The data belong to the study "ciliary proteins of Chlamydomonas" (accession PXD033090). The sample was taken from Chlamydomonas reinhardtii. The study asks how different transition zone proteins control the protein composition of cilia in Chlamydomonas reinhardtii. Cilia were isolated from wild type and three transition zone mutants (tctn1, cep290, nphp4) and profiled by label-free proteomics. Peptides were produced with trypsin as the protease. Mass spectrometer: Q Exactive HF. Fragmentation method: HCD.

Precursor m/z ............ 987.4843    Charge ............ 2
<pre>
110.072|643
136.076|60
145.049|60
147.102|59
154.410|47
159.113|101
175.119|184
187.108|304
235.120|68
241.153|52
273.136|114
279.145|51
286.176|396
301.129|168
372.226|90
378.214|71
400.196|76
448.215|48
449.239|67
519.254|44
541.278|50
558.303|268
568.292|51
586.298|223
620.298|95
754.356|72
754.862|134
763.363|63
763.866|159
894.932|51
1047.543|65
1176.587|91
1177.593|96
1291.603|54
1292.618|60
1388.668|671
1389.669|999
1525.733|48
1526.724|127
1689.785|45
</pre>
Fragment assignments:
175.119  y1
448.215  y4
519.254  y5
620.298  y6
1047.543  y10
1176.587  y11
1291.603  y12
1388.668  y13
1525.733  y14
763.363  y14^2
187.108  b2
286.176  b3
449.239  b4
586.298  b5
754.356  y14-18^2
568.292  b5-18
159.113  a2
558.303  a5
235.120  internal-HP
273.136  internal-YH-28
301.129  internal-YH
400.196  internal-VYH
110.072  immonium H
136.076  immonium Y
1177.593  y11 isotope
1292.618  y12 isotope
1389.669  y13 isotope
Interpretation: SVVYHPDESQLVTAGTDR [0.99]
Mods: none
Formula: C84H132N24O31
Theoretical neutral mass: 1972.9490 Da
Mass error: +2.5 ppm
Share of listed intensity explained: 84%
Measured neutral mass: 1972.954 Da